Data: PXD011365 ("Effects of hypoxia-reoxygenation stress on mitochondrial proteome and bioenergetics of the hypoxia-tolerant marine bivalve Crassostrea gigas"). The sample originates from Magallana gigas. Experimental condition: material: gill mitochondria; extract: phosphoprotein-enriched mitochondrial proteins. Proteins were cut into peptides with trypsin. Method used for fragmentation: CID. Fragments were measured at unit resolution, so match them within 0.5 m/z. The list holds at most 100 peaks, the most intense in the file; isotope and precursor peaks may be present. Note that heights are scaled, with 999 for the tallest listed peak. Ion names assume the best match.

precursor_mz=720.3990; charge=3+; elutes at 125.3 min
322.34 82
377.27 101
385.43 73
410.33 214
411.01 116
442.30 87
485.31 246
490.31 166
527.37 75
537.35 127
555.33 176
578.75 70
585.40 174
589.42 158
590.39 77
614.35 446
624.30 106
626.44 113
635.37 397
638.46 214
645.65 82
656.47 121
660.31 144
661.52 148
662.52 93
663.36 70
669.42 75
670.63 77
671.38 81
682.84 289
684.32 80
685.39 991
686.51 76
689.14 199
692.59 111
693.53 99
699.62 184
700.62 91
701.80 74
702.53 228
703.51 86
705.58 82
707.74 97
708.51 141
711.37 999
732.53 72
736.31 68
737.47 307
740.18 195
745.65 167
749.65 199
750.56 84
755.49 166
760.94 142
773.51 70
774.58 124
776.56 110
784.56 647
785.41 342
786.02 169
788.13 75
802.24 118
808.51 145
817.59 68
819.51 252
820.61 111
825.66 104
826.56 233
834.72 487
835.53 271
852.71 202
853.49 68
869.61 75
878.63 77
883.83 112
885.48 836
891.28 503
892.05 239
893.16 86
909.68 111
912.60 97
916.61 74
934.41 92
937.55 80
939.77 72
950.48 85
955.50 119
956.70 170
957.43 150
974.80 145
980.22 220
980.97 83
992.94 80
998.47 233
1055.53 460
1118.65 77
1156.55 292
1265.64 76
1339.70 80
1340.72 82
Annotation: 585.40 (y5+), 819.51 (y7+ +PH), 934.41 (y8+ +D), 909.68 (y17++), 669.42 (b6+), 869.61 (b8+ +IS), 1055.53 (b10+ +N[Deamidated]A), 1340.72 (b13+ +GLD), 788.13 (b15++ +PH), 916.61 (y8-H2O+), 820.61 (y7+ 13C)
Peptide: LPMLTIISN[Deamidated]AGLDPHPIVEK
ID confidence: 80%